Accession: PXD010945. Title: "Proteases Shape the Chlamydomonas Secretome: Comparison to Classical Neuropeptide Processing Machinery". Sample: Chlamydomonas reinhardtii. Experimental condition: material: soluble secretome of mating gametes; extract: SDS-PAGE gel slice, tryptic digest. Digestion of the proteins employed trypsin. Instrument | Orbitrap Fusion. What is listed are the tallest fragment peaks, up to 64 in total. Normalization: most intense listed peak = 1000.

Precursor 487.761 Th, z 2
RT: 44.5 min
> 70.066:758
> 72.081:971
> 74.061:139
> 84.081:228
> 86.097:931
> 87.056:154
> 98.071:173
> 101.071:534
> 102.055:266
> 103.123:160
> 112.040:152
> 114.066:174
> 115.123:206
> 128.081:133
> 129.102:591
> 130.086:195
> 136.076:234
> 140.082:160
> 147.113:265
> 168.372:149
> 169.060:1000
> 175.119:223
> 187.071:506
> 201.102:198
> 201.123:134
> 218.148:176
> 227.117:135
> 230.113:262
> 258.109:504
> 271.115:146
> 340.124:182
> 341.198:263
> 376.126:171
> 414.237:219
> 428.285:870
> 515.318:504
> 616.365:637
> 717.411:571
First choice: (ac)-SGATTSPLAK, 0.99
Share of listed intensity explained: 66%; Bonds covered: 7 of 9; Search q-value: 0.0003; Taxon: Chlamydomonas reinhardtii; Residues the ladder does not order: S1-G2, P7-L8
Assignments: immonium P (70.066); immonium T (74.061); immonium K-NH3 (84.081); immonium L/I (86.097); a1+ (102.055); y1-H2O+ (129.102); y1-NH3+ (130.086); y1+ (147.113); b2-H2O+ (169.060); b2+ (187.071); y2-NH3+ (201.123); y2+ (218.148); a3+ (230.113); b3+ (258.109); y9-H2O++ (414.237); y4+ (428.285); y5+ (515.318); y6+ (616.365); y7+ (717.411)